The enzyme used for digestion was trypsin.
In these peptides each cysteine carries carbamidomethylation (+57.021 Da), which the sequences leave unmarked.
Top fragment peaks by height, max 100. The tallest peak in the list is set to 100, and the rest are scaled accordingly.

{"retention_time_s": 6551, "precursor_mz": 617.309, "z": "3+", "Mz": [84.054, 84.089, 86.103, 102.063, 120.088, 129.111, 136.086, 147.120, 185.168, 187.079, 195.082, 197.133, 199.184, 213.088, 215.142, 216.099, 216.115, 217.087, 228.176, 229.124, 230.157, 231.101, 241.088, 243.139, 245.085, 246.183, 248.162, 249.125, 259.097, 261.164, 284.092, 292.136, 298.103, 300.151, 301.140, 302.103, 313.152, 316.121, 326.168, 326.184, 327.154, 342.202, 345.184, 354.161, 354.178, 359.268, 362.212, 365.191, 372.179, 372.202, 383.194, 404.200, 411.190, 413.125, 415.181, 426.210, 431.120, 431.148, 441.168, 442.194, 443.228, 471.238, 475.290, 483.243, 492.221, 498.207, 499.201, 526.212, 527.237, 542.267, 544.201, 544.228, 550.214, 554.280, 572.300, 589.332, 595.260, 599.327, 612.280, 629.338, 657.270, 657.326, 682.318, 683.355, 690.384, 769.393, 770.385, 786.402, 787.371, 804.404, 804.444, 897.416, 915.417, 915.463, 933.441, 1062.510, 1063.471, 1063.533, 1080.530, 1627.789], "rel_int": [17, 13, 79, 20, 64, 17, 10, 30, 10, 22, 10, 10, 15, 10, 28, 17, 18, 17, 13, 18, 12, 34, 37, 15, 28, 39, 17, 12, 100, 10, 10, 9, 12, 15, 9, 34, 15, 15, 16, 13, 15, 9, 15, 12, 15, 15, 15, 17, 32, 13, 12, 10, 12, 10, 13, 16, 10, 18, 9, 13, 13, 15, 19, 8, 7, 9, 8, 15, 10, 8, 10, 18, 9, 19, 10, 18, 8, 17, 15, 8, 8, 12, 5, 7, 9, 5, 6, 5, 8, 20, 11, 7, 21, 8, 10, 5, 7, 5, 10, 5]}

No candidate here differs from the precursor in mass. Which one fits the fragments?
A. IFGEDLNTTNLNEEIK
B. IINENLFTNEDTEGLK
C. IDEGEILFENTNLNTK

Which one? C, IDEGEILFENTNLNTK.

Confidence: very high
Fragment ions: 804.404 y7+, 475.290 y4+, 544.228 b5+, 229.124 b2+, 589.332 y5+, 248.162 y2+, 526.212 b5-H2O+, 345.184 y3-NH3+, 362.212 y3+, 415.181 b4+, 230.157 y2-H2O+, 657.326 b6+, 572.300 y5-NH3+, 1080.530 y9+, 933.441 y8+, 690.384 y6+, 787.371 y7-NH3+, 915.463 y8-H2O+, 770.385 b7+, 786.402 y7-H2O+, 1062.510 y9-H2O+, 1063.533 y9-NH3+